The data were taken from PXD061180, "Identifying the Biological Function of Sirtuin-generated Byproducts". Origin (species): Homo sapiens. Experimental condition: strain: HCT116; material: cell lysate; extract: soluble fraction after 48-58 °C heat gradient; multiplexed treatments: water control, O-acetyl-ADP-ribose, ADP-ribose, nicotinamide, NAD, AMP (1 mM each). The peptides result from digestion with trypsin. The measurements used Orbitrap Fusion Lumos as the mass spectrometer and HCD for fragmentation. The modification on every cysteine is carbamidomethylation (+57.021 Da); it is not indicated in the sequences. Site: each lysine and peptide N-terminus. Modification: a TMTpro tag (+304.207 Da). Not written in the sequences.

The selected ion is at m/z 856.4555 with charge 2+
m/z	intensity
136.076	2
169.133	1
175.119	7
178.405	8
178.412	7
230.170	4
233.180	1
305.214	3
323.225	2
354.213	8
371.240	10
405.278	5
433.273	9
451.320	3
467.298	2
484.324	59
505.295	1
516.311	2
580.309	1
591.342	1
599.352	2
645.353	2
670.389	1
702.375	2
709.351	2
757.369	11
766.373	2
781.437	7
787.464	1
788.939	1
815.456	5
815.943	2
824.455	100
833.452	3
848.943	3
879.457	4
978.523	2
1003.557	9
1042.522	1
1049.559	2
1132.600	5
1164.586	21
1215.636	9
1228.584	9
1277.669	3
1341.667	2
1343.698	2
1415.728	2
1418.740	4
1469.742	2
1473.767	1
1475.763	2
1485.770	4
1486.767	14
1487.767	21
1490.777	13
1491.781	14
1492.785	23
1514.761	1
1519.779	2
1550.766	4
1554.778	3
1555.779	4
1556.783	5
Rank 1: QM[Oxidation]EGIYADIPVR (near certain, 99%)
Mods: oxidation on M2
Molecular formula: C69[13C]7H123N17[15N]2O23S
Monoisotopic mass: 1710.8935 Da
Precursor error: +1.7 ppm
Cleavages seen: 10 of 11
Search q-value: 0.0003
Protein: Nuclear prelamin A recognition factor (NARF, Q9UHQ1)
Order not fixed by the main ion series: P10-V11
Ion assignments:
175.119,y1
371.240,y3
484.324,y4
599.352,y5
670.389,y6
833.452,y7
1003.557,y9
1132.600,y10
433.273,b1
580.309,b2
709.351,b3
766.373,b4
879.457,b5
1042.522,b6
1228.584,b8
1341.667,b9
354.213,y3-NH3
467.298,y4-NH3
1215.636,y11-CH4SO
516.311,b2-CH4SO
645.353,b3-CH4SO
702.375,b4-CH4SO
815.456,b5-CH4SO
978.523,b6-CH4SO
1049.559,b7-CH4SO
1164.586,b8-CH4SO
1277.669,b9-CH4SO
1519.779,b11-H2O
405.278,a1
824.455,p-CH4SO^2
136.076,Imm-Y
305.214,tag ion